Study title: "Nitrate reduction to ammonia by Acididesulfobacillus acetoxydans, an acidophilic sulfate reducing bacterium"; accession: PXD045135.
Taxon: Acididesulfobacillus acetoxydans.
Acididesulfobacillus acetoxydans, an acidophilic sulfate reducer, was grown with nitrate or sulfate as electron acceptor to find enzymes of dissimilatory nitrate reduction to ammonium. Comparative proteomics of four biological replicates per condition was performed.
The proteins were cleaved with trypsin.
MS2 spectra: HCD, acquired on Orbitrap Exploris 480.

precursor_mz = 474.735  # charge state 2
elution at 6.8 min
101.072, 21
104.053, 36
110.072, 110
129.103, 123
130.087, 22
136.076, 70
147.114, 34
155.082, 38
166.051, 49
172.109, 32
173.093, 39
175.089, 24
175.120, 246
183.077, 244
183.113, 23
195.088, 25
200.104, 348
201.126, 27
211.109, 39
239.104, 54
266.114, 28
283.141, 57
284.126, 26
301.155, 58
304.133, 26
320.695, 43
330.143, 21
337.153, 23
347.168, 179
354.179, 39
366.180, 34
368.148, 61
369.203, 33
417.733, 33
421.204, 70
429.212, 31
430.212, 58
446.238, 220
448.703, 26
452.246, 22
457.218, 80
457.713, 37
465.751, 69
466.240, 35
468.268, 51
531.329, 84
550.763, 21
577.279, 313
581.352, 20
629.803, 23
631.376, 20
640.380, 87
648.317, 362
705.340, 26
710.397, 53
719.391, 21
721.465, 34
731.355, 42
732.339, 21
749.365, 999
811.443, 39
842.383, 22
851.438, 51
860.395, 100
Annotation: [(175.120, "y_1 +R"), (347.168, "y_3 +GD"), (446.238, "y_4 +V"), (577.279, "y_5 +M"), (648.317, "y_6 +A"), (749.365, "y_7 +T"), (200.104, "b_2 +AQ"), (301.155, "b_3 +T"), (330.143, "y_3-NH3"), (429.212, "y_4-NH3"), (731.355, "y_7-H2O"), (732.339, "y_7-NH3"), (366.180, "y_7-H2O^2"), (860.395, "y_8-NH3"), (430.212, "y_8-H2O^2"), (183.077, "b_2-NH3"), (283.141, "b_3-H2O"), (284.126, "b_3-NH3"), (354.179, "b_4-H2O"), (172.109, "a_2"), (155.082, "internal-TA-H2O"), (173.093, "internal-TA"), (304.133, "internal-TAM"), (101.072, "imm(Q)"), (104.053, "imm(M)")]
Best candidate: AQTAMVGDR, firm
Modifications: none | Chemical formula: C37H65N13O14S | Calculated monoisotopic mass: 947.4495 Da | Cleavages seen: 6 of 8 | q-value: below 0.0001 | Taxon: Acididesulfobacillus acetoxydans | Observed mass: 947.455 Da | Residues the ladder does not order: A1-Q2, G7-D8